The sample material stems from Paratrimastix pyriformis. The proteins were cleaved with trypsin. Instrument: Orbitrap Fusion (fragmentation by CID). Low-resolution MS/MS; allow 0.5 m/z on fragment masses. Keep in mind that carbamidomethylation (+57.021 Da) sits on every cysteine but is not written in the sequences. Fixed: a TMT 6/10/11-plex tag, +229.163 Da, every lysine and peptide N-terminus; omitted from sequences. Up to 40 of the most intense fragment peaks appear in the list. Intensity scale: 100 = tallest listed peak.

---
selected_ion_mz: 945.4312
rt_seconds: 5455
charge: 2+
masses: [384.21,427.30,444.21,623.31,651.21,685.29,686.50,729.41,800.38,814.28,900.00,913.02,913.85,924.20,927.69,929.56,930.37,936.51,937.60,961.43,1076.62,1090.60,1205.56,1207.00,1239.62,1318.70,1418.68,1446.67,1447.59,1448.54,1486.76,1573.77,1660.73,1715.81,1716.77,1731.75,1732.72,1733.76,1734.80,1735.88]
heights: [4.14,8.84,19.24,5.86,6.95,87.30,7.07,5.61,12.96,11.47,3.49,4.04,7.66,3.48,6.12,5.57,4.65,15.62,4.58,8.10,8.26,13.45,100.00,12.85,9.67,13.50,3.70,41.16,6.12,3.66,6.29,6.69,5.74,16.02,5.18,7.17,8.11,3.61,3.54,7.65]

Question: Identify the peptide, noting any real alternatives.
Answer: SSSCYFEDLQPGDR
P(correct): 99%

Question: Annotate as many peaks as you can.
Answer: y4 444.21, y6 685.29, y7 800.38, y8 929.56, y9 1076.62, y10 1239.62, y12 1486.76, y13 1573.77, b4 651.21, b5 814.28, b6 961.43, b7 1090.60, b8 1205.56, b9 1318.70, b10 1446.67, b13 1715.81, y4-NH3 427.30, a4 623.31, a10 1418.68, prec-H2O 2+ 936.51, b10 isotope 1447.59, b13 isotope 1716.77

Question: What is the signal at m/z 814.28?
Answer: The signal at m/z 814.28 corresponds to b5, namely the first 5 residues (SSSCY), charge 1+.

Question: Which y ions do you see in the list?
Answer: y4, y6, y7, y8, y9, y10, y12 and y13.

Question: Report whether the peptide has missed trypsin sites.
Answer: No, none.